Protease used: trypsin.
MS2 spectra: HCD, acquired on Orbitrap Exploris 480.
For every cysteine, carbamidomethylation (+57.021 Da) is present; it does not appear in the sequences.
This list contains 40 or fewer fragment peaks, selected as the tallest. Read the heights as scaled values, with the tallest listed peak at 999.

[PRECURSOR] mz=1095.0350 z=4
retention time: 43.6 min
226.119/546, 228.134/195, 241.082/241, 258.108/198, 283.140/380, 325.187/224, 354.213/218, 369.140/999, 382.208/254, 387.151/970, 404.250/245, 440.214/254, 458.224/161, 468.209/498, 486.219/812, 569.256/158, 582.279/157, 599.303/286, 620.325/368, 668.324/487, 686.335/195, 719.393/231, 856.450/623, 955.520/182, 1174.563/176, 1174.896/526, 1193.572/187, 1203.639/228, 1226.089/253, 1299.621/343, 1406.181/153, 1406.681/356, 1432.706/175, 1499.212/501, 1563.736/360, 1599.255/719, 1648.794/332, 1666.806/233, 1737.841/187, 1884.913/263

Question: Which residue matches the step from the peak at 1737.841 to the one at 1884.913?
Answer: The residue matching the gap of 147.072 is phenylalanine (F), residue mass 147.068.

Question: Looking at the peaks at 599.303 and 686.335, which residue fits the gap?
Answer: Gap 87.032: serine (S), residue mass 87.032.

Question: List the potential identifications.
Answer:
1) EEQVISLGPQVAEGENVFGVCHIFASFNDTFVHVTDLSGK, 99%

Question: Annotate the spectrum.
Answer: 226.119: int PQ; 228.134: int QV; 241.082: b2-H2O; 258.108: int EQ; 283.140: int GPQ; 325.187: int PQV; 369.140: b3-H2O; 382.208: int GPQV; 387.151: b3; 404.250: y4; 458.224: a4; 468.209: b4-H2O; 486.219: b4; 582.279: b5-NH3; 599.303: b5; 620.325: y6; 668.324: b6-H2O; 686.335: b6; 719.393: y7; 955.520: y9; 1174.563: y32+++; 1174.896: y32+++ iso1; 1193.572: y33+++; 1203.639: y11; 1226.089: y22++; 1299.621: y23++; 1406.181: y25++; 1406.681: y25++ iso1; 1432.706: y13; 1499.212: y27++; 1563.736: y28++; 1599.255: y29++; 1648.794: y30++; 1666.806: y15; 1737.841: y16; 1884.913: y17

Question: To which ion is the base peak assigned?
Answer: m/z 369.140 represents b3-H2O, namely the first 3 residues (EEQ), charge 1+ after loss of water.